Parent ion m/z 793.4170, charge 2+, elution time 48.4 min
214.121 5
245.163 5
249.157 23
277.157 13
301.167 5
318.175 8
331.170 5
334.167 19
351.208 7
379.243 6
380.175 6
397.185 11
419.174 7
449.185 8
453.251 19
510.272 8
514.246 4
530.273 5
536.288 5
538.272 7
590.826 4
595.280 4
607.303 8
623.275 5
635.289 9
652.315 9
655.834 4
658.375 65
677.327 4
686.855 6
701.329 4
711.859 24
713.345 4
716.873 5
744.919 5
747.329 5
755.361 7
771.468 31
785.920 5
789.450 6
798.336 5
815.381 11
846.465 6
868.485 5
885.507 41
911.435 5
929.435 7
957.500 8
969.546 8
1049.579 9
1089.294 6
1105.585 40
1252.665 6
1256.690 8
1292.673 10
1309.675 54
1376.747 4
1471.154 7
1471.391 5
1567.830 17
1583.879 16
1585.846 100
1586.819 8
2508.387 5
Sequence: YIGFGYNLPDSVLK, 99%
Chemical formula: C76H112N16O21
Monoisotopic mass: 1584.8188 Da
Share of listed intensity explained: 42%
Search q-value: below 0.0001
Order not fixed by the main ion series: Y1-I2, P9-K14
Explained peaks:
214.121 5 ?
245.163 5 ?
249.157 23 a2
277.157 13 b2
301.167 5 ?
318.175 8 ?
331.170 5 ?
334.167 19 ?
351.208 7 ?
379.243 6 ?
380.175 6 ?
397.185 11 ?
419.174 7 ?
449.185 8 ?
453.251 19 ?
510.272 8 a5
514.246 4 ?
530.273 5 ?
536.288 5 ?
538.272 7 b5
590.826 4 ?
595.280 4 ?
607.303 8 ?
623.275 5 ?
635.289 9 ?
652.315 9 ?
655.834 4 ?
658.375 65 y6
677.327 4 ?
686.855 6 ?
701.329 4 b6
711.859 24 ?
713.345 4 ?
716.873 5 ?
744.919 5 ?
747.329 5 ?
755.361 7 ?
771.468 31 y7
785.920 5 ?
789.450 6 ?
798.336 5 b7-NH3
815.381 11 b7
846.465 6 ?
868.485 5 y8-NH3
885.507 41 y8
911.435 5 b8-NH3
929.435 7 ?
957.500 8 ?
969.546 8 ?
1049.579 9 ?
1089.294 6 ?
1105.585 40 y10
1252.665 6 y11
1256.690 8 ?
1292.673 10 y12-NH3
1309.675 54 y12
1376.747 4 ?
1471.154 7 ?
1471.391 5 ?
1567.830 17 ?
1583.879 16 ?
1585.846 100 ?
1586.819 8 ?
2508.387 5 ?

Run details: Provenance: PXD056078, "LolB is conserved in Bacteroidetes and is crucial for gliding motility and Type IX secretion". The sample originates from Flavobacterium johnsoniae. Proteins were proteolysed with trypsin. Instrument: timsTOF Pro.